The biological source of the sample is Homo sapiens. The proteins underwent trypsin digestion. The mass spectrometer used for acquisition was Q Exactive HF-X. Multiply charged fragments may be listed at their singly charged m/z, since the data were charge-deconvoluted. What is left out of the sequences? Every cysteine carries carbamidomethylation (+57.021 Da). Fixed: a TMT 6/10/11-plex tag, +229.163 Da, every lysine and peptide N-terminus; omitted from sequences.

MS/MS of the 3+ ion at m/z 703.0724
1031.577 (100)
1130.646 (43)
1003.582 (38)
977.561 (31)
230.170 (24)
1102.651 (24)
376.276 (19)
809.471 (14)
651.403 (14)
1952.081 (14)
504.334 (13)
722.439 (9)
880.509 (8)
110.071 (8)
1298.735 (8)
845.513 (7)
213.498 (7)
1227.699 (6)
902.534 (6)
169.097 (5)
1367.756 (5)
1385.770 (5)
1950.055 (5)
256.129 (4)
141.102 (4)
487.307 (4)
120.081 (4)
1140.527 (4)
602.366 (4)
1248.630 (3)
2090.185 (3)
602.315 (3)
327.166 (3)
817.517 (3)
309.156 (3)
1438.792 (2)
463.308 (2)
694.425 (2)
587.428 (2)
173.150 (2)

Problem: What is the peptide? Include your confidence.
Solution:
1) KEEGEVPASAFQK: high, 99%

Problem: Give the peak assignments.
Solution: 1031.58 [b_5], 1130.65 [b_6], 1003.58 [a_5], 977.56 [y_7], 230.17 [cleaved tag], 1102.65 [a_6], 376.28 [y_1], 809.47 [y_5], 651.40 [y_3], 504.33 [y_2], 722.44 [y_4], 880.51 [y_6], 1298.74 [b_8], 845.51 [b_3], 1227.70 [b_7], 902.53 [b_4], 169.10 [PA internal], 1367.76 [b_9-H2O], 1385.77 [b_9], 256.13 [PAS internal], 141.10 [PA-CO internal], 487.31 [y_2-NH3], 120.08 [immonium F], 327.17 [PASA internal], 817.52 [a_3], 1438.79 [b_10-H2O], 587.43 [b_1]